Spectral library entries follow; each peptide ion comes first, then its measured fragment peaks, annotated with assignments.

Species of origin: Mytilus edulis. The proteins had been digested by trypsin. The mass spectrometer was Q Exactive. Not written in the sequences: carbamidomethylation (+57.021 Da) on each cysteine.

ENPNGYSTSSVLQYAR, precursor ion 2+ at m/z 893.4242
```text
129.102 / 8
136.075 / 16 [immonium Y]
175.118 / 16 [y1]
212.102 / 20 [internal-NP]
223.106 / 6
226.082 / 7 [b2-H2O]
246.155 / 6 [y2]
269.124 / 20 [internal-PNG]
289.093 / 5
297.117 / 8
387.165 / 27
404.191 / 15
409.217 / 14 [y3]
432.186 / 6 [internal-PNGY]
494.196 / 7 [b5-H2O]
495.183 / 5 [b5-NH3]
537.276 / 15 [y4]
549.278 / 8
566.232 / 6
650.358 / 22 [y5]
749.433 / 14 [y6]
752.388 / 5
763.374 / 6 [y14-NH3(2+)]
771.873 / 15 [y14(2+)]
772.376 / 17 [y14(2+) isotope]
836.468 / 23 [y7]
881.357 / 24
923.497 / 33 [y8]
996.383 / 19
1024.533 / 35 [y9]
1075.557 / 6
1111.572 / 100 [y10]
1141.427 / 5
1159.447 / 37
1274.634 / 30 [y11]
1331.660 / 36 [y12]
1345.524 / 21
1445.703 / 17 [y13]
1526.728 / 5
1542.746 / 6 [y14]
```
Match probability: 0.99

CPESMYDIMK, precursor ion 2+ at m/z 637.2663
```text
102.055 / 19 [immonium E]
104.053 / 55 [immonium M]
110.071 / 19
120.081 / 40
129.102 / 84 [y1-H2O]
130.086 / 63 [y1-NH3]
133.043 / 72 [a1]
136.075 / 51 [immonium Y]
139.086 / 20
147.112 / 100 [y1]
199.107 / 29 [internal-PE-CO]
213.069 / 69
219.079 / 20 [internal-SM]
227.101 / 31 [internal-PE]
230.095 / 18 [a2]
241.064 / 47
254.149 / 37
258.089 / 32 [b2]
278.152 / 94 [y2]
279.095 / 20 [internal-YD]
314.133 / 17 [internal-PES]
387.133 / 67 [b3]
391.236 / 43 [y3]
392.181 / 17 [internal-YDI]
410.134 / 32 [internal-MYD]
439.126 / 20
497.168 / 35 [internal-SMYD]
506.262 / 28 [y4]
557.248 / 26 [y9(2+)]
587.193 / 21 [b5-H2O]
669.328 / 44 [y5]
723.265 / 36 [internal-PESMYD]
800.364 / 31 [y6]
865.282 / 41 [b7-H2O]
883.295 / 40 [b7]
887.399 / 91 [y7]
888.424 / 51
998.428 / 23 [y8-H2O]
1016.438 / 71 [y8]
1113.501 / 22 [y9]
```
Match probability: 0.99